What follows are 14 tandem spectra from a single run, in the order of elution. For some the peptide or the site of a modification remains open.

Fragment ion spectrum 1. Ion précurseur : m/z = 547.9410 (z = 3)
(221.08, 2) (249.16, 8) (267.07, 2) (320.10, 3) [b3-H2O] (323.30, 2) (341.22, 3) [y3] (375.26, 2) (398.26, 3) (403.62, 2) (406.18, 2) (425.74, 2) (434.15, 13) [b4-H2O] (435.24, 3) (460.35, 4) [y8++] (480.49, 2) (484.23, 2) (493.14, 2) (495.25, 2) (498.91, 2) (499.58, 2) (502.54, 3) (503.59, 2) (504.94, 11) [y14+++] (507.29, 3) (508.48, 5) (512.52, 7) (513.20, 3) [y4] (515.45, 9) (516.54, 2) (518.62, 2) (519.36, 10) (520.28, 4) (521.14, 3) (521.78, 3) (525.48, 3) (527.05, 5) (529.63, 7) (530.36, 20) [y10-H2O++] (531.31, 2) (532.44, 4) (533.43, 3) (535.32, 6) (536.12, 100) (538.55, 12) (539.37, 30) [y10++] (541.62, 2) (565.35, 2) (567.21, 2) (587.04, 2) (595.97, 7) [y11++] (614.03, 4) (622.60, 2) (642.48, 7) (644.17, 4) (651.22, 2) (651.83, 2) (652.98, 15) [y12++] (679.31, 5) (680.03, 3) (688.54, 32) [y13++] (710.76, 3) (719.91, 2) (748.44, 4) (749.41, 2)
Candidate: EHANIGTIGHVD[Carbamidomethyl]HGK
Posterior probability: 35%
Other possibilities: EHANIGTIGHVDH[Carbamidomethyl]GK (prob. 30%); EHANIGTIGH[Carbamidomethyl]VDHGK (prob. 5%); other (prob. 30%)
These differ only in where the modification sits.

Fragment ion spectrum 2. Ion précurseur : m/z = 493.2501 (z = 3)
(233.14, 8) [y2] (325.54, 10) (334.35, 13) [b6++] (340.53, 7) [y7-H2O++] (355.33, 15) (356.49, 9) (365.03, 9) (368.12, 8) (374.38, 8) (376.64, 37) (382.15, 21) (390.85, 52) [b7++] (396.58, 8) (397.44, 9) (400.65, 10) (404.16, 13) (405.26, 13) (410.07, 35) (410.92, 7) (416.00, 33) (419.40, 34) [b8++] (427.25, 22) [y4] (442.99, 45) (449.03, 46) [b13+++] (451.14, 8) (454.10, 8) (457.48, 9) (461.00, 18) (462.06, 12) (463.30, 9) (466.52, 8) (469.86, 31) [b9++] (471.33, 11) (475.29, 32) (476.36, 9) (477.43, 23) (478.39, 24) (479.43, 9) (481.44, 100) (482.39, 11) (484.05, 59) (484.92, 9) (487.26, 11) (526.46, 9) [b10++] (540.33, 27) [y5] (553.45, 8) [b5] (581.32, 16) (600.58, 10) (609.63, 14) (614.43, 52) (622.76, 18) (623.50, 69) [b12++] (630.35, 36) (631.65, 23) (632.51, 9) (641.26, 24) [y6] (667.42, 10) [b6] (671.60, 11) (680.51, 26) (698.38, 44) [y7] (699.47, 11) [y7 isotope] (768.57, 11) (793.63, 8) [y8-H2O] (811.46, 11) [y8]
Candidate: SKEHANIGTIGHVD
Posterior probability: 99%
PTMs: none
Theoretical neutral mass: 1476.7321 Da
Source protein: Elongation factor Tu (tuf, A6QEK0)
Cleavage: one end was not made by the enzyme
Residues the ladder does not order: S1-A5, G11-H12

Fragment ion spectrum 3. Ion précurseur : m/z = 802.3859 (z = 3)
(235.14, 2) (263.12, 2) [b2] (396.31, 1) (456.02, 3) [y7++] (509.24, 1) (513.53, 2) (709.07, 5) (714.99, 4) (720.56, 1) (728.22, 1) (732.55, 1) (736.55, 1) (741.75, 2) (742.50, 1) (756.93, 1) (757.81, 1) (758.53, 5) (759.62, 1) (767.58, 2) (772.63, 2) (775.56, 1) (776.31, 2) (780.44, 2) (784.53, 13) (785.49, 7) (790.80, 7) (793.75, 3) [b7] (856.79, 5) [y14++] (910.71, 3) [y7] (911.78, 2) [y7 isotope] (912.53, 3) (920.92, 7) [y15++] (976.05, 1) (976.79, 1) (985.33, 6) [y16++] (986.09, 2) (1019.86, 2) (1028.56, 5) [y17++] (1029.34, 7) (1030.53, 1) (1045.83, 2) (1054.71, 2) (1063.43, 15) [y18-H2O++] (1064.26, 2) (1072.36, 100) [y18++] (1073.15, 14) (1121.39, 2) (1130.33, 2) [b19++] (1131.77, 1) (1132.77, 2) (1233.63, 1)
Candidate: YVSSEQVSEEEIN[Deamidated]HEREVLK
Posterior probability: 80%
Other possibilities: other (prob. 20%)

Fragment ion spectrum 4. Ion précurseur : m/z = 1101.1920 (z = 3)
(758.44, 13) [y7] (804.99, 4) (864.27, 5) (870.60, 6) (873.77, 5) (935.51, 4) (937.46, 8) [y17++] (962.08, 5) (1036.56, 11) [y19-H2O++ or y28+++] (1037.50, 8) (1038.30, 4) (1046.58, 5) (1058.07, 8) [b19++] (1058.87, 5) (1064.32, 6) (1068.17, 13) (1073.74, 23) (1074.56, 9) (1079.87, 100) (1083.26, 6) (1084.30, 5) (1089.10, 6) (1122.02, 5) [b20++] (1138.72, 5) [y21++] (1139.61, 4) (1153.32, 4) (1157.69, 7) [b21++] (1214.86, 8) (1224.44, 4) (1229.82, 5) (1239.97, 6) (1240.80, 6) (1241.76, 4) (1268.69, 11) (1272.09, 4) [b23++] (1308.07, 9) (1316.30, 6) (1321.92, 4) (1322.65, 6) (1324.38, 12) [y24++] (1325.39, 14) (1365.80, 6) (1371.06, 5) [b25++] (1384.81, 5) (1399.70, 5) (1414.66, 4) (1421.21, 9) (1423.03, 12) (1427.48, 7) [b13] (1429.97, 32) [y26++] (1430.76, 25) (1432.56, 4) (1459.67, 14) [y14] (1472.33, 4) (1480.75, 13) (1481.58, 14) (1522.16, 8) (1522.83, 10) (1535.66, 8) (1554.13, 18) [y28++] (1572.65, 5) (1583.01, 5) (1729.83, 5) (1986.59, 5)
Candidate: HGM[Oxidation]TPIIC[Carbamidomethyl]VGETDEERESGKANDVVGEQVK isolated at M+1
Posterior probability: 80%
Other possibilities: other (prob. 20%)

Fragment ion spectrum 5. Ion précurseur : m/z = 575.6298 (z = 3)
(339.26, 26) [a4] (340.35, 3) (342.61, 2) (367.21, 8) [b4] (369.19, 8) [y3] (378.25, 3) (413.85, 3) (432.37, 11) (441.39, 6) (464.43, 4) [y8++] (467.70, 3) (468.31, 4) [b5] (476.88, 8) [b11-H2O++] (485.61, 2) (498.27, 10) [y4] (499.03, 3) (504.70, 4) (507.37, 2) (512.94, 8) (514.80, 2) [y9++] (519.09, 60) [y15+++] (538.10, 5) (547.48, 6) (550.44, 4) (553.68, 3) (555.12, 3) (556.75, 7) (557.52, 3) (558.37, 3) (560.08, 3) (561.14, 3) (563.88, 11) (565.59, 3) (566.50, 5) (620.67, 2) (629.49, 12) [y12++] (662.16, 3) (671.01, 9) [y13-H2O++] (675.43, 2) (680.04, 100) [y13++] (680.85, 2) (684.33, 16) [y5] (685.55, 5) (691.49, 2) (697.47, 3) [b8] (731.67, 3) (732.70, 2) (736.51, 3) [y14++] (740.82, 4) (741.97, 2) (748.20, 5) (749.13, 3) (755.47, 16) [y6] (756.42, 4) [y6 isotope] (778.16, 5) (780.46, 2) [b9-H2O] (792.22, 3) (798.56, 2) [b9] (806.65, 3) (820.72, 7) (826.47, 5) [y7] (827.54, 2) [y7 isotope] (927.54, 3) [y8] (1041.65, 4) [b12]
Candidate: GIT[Dehydrated]ITSAATTAAWEGHR
Posterior probability: 80%
Other possibilities: GITIT[Dehydrated]SAATTAAWEGHR (prob. 5%); other (prob. 15%)
These differ only in where the modification sits.
Source protein: Elongation factor G (fusA, A6QEJ9)

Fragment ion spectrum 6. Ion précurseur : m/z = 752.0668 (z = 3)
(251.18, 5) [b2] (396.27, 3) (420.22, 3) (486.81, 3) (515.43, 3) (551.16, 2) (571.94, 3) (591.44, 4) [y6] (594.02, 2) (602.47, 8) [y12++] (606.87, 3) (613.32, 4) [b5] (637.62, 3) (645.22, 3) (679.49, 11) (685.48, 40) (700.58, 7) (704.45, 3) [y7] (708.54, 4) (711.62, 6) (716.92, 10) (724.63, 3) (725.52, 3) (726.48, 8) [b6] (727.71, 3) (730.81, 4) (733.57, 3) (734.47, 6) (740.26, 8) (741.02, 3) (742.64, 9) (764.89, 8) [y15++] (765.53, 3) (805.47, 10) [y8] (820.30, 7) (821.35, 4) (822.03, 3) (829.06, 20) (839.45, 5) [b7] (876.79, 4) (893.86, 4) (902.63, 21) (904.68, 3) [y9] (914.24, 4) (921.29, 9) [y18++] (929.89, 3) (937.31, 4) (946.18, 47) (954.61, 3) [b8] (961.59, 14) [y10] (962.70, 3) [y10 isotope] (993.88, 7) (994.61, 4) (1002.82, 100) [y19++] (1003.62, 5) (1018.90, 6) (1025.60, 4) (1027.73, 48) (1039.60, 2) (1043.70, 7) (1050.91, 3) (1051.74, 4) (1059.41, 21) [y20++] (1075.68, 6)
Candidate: HIYAQIIDD[Dehydrated]NKGVTLAQASSK
Posterior probability: 75%
Other possibilities: HIYAQIID[Dehydrated]DNKGVTLAQASSK (prob. 15%)
These differ only in where the modification sits.
Source protein: Large ribosomal subunit protein uL18 (rplR, A6QJ76)

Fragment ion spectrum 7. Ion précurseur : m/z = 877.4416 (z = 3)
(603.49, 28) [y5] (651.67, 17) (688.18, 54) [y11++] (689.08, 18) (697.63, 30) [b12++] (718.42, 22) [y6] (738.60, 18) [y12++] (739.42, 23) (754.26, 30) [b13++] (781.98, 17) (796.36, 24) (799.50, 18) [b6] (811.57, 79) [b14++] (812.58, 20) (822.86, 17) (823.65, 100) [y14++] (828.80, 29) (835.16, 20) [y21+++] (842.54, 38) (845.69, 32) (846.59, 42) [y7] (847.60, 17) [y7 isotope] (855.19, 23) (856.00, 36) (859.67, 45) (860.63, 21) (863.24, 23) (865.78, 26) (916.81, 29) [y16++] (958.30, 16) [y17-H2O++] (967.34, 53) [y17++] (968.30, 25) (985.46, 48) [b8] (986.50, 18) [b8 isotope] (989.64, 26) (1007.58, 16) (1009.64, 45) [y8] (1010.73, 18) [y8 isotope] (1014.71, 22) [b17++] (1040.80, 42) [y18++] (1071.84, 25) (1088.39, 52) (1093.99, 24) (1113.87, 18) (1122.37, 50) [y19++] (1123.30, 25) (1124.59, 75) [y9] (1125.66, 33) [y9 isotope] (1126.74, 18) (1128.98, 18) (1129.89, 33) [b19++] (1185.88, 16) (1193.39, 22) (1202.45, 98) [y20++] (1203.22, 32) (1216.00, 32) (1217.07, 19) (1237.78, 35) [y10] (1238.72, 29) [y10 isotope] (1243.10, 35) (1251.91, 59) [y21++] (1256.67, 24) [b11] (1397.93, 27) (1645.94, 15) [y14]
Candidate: KVC[Carbamidomethyl]YFTAN[Deamidated]GITHIDYKDTELLK
Posterior probability: 98%
PTMs: carbamidomethylation on C3 and deamidation on N8
Theoretical neutral mass: 2629.3098 Da
Source protein: Small ribosomal subunit protein bS18 (rpsR, A6QE49)
Residues the ladder does not order: A7-N8, G9-I10, T18-E19, L20-K22

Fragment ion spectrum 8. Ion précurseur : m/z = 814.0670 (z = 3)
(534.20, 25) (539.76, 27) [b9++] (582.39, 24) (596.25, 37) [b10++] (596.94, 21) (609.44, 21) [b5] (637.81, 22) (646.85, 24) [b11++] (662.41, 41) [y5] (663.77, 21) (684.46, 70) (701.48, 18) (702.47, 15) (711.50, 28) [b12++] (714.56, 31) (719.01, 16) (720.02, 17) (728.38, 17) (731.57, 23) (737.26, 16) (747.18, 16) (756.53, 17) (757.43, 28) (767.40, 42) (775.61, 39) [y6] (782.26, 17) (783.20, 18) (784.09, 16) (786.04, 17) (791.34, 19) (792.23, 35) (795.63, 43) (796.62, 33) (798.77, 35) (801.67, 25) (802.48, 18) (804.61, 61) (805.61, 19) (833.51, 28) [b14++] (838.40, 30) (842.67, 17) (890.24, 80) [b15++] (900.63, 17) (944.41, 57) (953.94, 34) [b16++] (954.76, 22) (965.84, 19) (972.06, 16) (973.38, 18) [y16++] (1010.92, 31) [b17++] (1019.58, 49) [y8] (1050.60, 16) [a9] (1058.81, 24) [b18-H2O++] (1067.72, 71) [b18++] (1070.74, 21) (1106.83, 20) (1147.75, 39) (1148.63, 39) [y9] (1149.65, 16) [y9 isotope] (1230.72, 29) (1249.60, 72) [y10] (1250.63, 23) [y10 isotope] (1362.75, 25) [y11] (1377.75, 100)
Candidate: M[Oxidation]HND[Dehydrated]LKEVLLTEEDIQNIC[Carbamidomethyl]K
Posterior probability: 70%
Other possibilities: M[Oxidation]HNDLKE[Dehydrated]VLLTEEDIQNIC[Carbamidomethyl]K (prob. 10%); other (prob. 20%)
These differ only in where the modification sits.

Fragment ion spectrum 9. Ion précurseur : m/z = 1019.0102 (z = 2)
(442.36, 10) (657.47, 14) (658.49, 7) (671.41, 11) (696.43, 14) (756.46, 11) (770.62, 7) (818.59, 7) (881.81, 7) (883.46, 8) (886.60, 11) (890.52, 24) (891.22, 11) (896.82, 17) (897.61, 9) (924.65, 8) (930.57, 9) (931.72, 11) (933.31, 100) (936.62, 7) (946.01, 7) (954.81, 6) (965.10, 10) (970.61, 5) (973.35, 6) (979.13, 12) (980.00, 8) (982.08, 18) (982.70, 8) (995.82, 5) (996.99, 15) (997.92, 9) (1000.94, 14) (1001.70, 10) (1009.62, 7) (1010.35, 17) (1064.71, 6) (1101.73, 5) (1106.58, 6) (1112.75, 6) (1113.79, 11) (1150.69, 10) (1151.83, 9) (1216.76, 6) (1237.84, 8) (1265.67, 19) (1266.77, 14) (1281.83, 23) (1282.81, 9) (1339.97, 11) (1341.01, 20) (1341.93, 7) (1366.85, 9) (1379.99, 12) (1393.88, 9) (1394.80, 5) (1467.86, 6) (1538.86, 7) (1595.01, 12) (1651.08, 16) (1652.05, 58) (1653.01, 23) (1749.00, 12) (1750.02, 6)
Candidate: not identified

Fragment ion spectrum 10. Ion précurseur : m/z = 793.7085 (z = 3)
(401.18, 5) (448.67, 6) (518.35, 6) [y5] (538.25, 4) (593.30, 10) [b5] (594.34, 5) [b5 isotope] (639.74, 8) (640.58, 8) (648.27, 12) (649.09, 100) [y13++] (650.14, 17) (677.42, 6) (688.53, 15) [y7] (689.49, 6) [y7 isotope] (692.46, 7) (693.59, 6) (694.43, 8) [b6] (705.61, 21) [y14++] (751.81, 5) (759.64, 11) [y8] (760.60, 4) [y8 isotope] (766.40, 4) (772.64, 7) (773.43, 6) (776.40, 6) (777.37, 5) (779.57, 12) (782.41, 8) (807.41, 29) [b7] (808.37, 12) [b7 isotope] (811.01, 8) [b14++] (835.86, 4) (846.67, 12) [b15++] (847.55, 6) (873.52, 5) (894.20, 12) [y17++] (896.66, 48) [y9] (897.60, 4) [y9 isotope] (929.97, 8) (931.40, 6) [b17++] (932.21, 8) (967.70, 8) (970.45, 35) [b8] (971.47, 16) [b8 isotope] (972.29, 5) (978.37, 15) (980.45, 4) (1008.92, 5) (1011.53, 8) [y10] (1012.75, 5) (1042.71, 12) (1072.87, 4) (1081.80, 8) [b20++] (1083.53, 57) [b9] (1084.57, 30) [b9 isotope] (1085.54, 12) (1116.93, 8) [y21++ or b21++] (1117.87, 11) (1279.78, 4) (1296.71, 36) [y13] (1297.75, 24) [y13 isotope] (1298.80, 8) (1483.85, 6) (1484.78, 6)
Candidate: M[Oxidation]QGYD[Dehydrated]TLYLPGMDHAGIATQAK
Posterior probability: 80%
Other possibilities: M[Oxidation]QGYDT[Dehydrated]LYLPGMDHAGIATQAK (prob. 5%); other (prob. 15%)
These differ only in where the modification sits.
Source protein: Valine--tRNA ligase (valS, A6QHJ8)

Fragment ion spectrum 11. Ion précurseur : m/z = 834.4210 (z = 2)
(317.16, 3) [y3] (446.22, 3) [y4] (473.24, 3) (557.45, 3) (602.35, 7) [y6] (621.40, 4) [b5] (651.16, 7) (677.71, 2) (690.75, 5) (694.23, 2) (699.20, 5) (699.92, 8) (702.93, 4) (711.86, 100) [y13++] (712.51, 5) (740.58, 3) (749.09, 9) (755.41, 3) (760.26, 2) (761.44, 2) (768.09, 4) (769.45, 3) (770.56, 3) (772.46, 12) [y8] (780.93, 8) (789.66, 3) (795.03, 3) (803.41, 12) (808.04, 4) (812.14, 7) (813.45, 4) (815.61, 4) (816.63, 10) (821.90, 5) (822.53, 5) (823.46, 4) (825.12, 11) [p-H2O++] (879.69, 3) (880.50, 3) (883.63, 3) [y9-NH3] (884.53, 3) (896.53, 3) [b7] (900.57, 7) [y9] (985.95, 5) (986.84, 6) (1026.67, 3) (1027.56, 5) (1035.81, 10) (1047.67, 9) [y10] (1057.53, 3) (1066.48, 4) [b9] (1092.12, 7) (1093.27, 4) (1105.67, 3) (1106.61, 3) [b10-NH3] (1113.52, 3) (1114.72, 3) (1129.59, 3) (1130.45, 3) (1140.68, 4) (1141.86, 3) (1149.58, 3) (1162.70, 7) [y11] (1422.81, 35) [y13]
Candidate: [Carbamidomethyl]-TSPYDFQGLGVEGLK
Posterior probability: 70%
Other possibilities: other (prob. 30%)

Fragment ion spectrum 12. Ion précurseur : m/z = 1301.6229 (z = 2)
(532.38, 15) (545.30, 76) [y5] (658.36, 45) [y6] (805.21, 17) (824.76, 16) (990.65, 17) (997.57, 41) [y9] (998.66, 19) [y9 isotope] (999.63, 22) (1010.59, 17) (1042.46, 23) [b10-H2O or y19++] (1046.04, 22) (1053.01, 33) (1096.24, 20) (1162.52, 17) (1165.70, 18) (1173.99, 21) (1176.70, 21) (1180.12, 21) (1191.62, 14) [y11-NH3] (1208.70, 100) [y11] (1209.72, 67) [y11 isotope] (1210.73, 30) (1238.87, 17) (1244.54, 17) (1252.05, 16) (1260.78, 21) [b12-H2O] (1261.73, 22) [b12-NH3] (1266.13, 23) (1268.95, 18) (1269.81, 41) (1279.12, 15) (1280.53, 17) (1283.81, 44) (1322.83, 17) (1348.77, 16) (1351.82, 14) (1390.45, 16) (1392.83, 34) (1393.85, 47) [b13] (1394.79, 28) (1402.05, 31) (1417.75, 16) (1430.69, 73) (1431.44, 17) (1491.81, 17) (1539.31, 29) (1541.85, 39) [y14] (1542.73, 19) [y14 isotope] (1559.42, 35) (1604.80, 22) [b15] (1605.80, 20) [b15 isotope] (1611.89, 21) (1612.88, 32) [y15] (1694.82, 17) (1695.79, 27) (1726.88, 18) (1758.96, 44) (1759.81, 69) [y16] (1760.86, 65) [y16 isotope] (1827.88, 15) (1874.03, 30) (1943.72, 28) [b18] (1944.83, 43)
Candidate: SMADNPIIFAM[Oxidation]AN[Deamidated]PNPEIIPDDAK isolated at M+1
Posterior probability: 40%
Other possibilities: SMADNPIIFAM[Oxidation]ANPNPEIIPDDAK isolated at M+2 (prob. 30%); SMADNPIIFAM[Oxidation]ANPN[Deamidated]PEIIPDDAK isolated at M+1 (prob. 15%); other (prob. 15%)
The extra dalton could be deamidation or an isotope peak.
Source protein: NADP-dependent malic enzyme, malate dehydrogenase (maeB, A0A0H3K8Z1)

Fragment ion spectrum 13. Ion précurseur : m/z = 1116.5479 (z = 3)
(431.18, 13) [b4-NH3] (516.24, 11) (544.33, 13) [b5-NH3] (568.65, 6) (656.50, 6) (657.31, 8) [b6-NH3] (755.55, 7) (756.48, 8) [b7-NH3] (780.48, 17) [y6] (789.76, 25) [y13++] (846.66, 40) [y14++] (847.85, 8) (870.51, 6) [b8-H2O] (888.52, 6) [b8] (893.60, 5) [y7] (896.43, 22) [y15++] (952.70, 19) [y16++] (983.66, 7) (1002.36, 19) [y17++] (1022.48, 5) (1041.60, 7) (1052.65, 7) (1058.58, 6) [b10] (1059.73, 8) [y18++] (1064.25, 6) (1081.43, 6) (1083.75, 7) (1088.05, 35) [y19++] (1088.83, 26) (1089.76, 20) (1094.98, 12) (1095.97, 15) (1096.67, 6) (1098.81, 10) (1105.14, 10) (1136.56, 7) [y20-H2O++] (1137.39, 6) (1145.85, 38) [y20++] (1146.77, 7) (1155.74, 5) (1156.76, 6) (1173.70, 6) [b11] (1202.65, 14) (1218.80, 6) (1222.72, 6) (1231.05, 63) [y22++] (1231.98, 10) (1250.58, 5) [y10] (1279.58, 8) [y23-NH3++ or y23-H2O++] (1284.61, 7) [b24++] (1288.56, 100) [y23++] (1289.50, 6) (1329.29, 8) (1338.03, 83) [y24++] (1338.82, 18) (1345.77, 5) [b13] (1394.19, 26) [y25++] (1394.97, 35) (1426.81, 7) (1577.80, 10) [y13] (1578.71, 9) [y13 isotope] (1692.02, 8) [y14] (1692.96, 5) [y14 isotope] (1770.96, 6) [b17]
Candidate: QGDM[Oxidation]IIVDGLN[Deamidated]GDVIVNPTEDELIAYQDKR
Posterior probability: 70%
Other possibilities: QGDM[Oxidation]IIVDGLNGDVIVN[Deamidated]PTEDELIAYQDKR (prob. 15%)
These differ only in where the modification sits.

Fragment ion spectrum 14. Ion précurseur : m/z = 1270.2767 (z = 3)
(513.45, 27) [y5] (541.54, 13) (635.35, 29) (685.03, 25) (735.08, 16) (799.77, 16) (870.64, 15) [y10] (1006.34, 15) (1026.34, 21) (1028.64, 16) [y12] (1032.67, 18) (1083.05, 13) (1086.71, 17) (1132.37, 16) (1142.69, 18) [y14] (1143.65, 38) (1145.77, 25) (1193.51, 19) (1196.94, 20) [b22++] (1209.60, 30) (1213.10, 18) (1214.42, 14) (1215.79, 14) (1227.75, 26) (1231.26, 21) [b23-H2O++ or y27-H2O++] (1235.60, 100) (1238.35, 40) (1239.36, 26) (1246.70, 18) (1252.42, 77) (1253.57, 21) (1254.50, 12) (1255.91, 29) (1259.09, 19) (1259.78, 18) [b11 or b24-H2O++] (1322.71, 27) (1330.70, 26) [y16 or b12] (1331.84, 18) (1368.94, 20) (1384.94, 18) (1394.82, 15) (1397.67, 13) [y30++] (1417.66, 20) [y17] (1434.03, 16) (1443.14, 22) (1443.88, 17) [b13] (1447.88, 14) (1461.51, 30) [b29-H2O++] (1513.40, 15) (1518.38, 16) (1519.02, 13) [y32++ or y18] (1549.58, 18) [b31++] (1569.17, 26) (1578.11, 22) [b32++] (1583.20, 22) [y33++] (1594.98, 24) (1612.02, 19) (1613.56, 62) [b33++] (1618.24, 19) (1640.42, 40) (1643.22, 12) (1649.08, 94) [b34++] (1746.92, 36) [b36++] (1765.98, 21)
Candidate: AAEESREQ[Deamidated]IEDAIQGADMVFVTSGMGGGTGTGAAPVVAK
Posterior probability: 20%
Other possibilities: AAEESREQIEDAIQ[Deamidated]GADMVFVTSGMGGGTGTGAAPVVAK (prob. 15%); AAEESREQIEDAIQGADMVFVTSGMGGGTGTGAAPVVAK isolated at M+1 (prob. 5%); other (prob. 60%)

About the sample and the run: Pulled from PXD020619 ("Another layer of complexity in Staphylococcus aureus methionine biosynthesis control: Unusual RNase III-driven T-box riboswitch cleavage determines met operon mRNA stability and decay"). Organism(s): Staphylococcus aureus subsp. aureus str. Newman. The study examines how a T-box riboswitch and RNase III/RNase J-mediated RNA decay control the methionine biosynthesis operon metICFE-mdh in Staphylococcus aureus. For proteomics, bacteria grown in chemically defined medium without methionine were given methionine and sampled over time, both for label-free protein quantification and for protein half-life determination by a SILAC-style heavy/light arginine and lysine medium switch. Sample details: strain: Newman; material: cells; medium: chemically defined medium without methionine; treatment: methionine addition after methionine deprivation; dose: 10 mM methionine; time: 60 min after methionine addition; method: Orbitrap Elite, label-free. The protease used was trypsin. Method used for fragmentation: CID. The fragment scans are low resolution (about ±0.5 m/z).